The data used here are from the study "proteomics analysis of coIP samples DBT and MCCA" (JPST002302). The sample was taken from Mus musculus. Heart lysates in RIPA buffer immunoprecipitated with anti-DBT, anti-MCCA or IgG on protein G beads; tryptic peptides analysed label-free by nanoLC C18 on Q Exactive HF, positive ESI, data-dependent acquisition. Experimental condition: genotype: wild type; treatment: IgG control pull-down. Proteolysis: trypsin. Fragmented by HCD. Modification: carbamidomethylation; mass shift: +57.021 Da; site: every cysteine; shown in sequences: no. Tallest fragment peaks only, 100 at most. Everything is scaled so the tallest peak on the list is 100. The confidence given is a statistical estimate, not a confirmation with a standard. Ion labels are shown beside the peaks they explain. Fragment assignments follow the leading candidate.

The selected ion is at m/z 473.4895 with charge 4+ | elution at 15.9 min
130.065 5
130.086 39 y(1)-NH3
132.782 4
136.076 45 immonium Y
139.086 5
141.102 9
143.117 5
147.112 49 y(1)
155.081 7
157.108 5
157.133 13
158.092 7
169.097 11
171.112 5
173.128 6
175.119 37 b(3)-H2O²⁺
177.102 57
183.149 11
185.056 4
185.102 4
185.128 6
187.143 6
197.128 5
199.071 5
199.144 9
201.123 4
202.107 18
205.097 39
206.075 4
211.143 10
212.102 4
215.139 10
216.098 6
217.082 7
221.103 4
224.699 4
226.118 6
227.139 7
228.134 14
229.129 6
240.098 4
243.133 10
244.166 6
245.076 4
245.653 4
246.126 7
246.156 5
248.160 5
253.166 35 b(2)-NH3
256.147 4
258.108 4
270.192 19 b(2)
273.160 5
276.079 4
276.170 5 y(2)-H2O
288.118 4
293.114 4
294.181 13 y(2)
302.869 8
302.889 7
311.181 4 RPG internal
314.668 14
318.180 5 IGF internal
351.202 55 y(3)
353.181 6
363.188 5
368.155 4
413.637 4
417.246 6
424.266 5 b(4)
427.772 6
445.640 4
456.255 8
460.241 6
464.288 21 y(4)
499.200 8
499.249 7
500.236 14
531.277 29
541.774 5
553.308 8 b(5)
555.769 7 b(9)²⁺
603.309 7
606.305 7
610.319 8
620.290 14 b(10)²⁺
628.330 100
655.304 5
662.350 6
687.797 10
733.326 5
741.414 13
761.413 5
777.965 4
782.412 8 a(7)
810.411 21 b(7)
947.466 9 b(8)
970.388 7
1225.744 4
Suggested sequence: IRPGEQEHYESTIGFK
Match probability: 99%
Modified residues: none
Precursor mass error: +0.9 ppm
Bond coverage: 11 of 15
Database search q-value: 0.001
Protein's organism: Mus musculus
Precursor neutral mass: 1889.929 Da
Order taken from the database: I1-R2, P3-G4, Q6-E7, S11-T12